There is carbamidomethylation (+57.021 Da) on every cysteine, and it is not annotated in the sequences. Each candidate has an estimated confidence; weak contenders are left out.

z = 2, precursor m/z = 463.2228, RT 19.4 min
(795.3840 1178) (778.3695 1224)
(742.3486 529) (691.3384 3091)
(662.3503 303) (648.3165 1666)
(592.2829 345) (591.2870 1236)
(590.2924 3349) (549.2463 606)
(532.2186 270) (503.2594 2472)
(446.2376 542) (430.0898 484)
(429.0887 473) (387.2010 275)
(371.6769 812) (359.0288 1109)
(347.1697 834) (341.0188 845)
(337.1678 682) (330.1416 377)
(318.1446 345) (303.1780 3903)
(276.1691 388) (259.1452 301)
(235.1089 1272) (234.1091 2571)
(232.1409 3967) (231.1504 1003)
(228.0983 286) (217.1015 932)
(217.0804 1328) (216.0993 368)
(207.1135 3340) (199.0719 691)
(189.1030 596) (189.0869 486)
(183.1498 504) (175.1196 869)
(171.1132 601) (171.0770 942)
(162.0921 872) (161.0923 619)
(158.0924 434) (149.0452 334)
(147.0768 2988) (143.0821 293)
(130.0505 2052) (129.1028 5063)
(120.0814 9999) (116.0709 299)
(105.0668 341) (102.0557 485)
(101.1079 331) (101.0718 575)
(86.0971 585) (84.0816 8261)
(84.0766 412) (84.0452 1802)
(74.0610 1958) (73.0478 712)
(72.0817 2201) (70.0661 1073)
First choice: FSTSGVDGR
Chance of being right: 0.99
Modifications: none
Monoisotopic mass: 924.4301 Da
Mass error: +1.0 ppm
Cleavages seen: 8 of 8
Precursor neutral mass: 924.431 Da
Marked peaks: Imm-V (72.0817), Imm-T (74.0610), Imm-F (120.0814), y1-NH3 (158.0924), internal ST-CO (161.0923), internal ST-H2O (171.0770), y1 (175.1196), internal ST (189.0869), a2 (207.1135), y2 (232.1409), b2 (235.1089), b3-H2O (318.1446), y3-NH3 (330.1416), y7-H2O++ (337.1678), y3 (347.1697), y4 (446.2376), y5 (503.2594), y6 (590.2924), y7 (691.3384), y8 (778.3695)

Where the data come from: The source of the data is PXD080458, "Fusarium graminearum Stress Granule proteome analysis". Source organism: Fusarium graminearum. The sample: extract: stress granule-enriched fraction. The proteins were cleaved with trypsin. Tandem mass spectra were obtained on Q Exactive.